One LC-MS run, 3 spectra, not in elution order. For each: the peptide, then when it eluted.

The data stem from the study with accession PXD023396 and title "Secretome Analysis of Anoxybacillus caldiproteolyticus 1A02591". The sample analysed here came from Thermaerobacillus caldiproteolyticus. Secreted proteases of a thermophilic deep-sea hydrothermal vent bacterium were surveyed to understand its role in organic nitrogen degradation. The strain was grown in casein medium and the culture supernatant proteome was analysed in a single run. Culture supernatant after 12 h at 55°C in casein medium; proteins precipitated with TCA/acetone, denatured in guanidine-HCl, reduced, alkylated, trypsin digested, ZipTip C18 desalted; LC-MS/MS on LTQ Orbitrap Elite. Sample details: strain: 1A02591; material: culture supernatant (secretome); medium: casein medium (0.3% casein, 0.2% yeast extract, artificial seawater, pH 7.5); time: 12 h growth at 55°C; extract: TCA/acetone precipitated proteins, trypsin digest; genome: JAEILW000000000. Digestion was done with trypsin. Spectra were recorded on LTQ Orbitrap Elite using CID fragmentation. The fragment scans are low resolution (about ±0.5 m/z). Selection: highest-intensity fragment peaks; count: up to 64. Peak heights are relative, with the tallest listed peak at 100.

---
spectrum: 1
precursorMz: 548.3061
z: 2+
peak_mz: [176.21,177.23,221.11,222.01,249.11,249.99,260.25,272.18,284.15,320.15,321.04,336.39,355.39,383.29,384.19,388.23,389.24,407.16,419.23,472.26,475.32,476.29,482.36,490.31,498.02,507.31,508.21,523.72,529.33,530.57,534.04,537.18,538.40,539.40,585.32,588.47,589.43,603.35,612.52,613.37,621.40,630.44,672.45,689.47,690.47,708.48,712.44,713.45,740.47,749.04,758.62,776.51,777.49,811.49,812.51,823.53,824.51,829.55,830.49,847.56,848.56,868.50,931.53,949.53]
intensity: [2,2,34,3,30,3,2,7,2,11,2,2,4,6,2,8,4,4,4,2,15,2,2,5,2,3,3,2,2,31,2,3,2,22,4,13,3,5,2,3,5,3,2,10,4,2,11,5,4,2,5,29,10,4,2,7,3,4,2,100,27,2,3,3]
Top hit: TFASTLSGAIK (99%)
Annotated peaks: 221.11 = a2 | 249.11 = b2 | 260.25 = y2 | 320.15 = b3 | 388.23 = y4 | 407.16 = b4 | 475.32 = y5 | 476.29 = y5 iso1 | 490.31 = b5-H2O | 498.02 = y10 2+ | 508.21 = b5 | 539.40 = precursor-H2O 2+ | 588.47 = y6 | 589.43 = y6 iso1 | 603.35 = b6-H2O | 621.40 = b6 | 672.45 = y7-NH3 | 689.47 = y7 | 776.51 = y8 | 777.49 = y8 iso1 | 829.55 = y9-H2O | 847.56 = y9 | 848.56 = y9 iso1 | 931.53 = b10-H2O | 949.53 = b10
tR = 73.1 min

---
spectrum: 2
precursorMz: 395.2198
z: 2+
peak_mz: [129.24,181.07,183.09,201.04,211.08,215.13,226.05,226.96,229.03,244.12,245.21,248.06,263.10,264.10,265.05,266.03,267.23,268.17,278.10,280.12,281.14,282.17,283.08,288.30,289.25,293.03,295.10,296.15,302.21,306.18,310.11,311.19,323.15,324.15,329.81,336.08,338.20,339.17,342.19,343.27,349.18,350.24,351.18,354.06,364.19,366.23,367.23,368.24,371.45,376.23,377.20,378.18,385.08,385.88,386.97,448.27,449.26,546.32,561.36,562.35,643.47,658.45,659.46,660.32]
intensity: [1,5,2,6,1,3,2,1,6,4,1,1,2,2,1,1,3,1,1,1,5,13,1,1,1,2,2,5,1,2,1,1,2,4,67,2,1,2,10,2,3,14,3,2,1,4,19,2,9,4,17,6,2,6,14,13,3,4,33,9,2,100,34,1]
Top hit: MPLGFPK (98%)
Annotated peaks: 201.04 = a2 | 229.03 = b2 | 244.12 = y2 | 281.14 = y5 2+ | 324.15 = b3-H2O | 329.81 = y6 2+ | 342.19 = b3 | 448.27 = y4 | 449.26 = y4 iso1 | 546.32 = b5 | 561.36 = y5 | 562.35 = y5 iso1 | 658.45 = y6 | 659.46 = y6 iso1
tR = 75.6 min

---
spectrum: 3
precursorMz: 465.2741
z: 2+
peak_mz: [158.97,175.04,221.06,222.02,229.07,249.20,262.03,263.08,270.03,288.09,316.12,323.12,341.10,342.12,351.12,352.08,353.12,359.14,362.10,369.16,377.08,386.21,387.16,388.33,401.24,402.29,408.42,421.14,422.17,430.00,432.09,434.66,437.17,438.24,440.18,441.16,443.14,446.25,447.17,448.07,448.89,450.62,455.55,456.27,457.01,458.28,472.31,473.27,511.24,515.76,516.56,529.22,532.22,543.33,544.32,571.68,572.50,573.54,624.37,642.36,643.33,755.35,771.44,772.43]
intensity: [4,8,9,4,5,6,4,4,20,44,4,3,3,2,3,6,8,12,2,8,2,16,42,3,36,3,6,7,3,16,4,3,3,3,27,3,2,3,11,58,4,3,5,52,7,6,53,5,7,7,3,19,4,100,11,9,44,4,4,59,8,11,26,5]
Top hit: ASEVAAILR (99%)
Annotated peaks: 158.97 = b2 | 175.04 = y1 | 270.03 = b3-H2O | 288.09 = b3 or y2 | 359.14 = a4 | 369.16 = b4-H2O | 386.21 = y7 2+ | 387.16 = b4 | 388.33 = b4 iso1 | 401.24 = y3 | 402.29 = y3 iso1 | 430.00 = y8 2+ | 440.18 = b5-H2O | 441.16 = b5-H2O iso1 | 456.27 = precursor-H2O 2+ | 458.28 = b5 | 472.31 = y4 | 473.27 = y4 iso1 | 511.24 = b6-H2O | 529.22 = b6 | 543.33 = y5 | 544.32 = y5 iso1 | 642.36 = y6 | 643.33 = y6 iso1 | 755.35 = b8 | 771.44 = y7 | 772.43 = y7 iso1
tR = 63.6 min